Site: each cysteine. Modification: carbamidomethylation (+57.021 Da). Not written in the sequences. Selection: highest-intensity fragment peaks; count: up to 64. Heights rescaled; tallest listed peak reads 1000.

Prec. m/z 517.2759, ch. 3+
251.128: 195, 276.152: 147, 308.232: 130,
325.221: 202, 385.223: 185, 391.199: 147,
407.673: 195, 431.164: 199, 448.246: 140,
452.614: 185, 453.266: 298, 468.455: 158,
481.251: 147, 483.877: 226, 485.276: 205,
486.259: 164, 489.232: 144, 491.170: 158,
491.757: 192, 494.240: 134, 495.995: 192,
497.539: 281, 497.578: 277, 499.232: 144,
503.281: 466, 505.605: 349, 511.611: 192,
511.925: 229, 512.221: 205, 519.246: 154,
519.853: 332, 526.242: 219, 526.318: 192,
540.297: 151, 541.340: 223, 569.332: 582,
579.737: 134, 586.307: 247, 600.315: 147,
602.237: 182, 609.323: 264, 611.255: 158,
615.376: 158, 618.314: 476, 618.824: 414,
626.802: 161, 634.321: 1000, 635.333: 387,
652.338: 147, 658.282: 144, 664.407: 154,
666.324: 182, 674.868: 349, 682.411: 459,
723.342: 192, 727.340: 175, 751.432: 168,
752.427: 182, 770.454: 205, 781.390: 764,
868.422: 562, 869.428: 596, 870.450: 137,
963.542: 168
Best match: KTPLELSFMQVEK, 90%
Mods: none | Molecular formula: C70H116N16O21S | Calculated mass: 1548.8222 Da | Share of listed intensity explained: 36% | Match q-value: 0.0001 | Protein match: Transcription termination/antitermination protein NusG (nusG, A0A1G5K6W0) | Location: 170-182 | Precursor neutral mass: 1548.806 Da | Stretches of unproven order: K1-E5, Q10-V11, E12-K13
Annotated peaks:
634.32 → y5
781.39 → y6
869.43 → y7 13C
569.33 → b5
868.42 → y7
503.28 → y4
682.41 → b6
485.28 → y4-H2O
385.22 → b7++
751.43 → b7-H2O
486.26 → y4-NH3
664.41 → b6-H2O
276.15 → y2
391.20 → y6++
652.34 → y11-NH3++

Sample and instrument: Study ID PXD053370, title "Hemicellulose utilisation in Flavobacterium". The sample was obtained from Flavobacterium sp. F52. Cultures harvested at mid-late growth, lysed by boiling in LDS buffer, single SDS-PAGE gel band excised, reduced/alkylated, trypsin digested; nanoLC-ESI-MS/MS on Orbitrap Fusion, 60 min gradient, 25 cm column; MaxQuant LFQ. Experimental condition: material: whole cells; medium: minimal A medium with glucose. Cleavage enzyme: trypsin. The measurements were made on Orbitrap Fusion.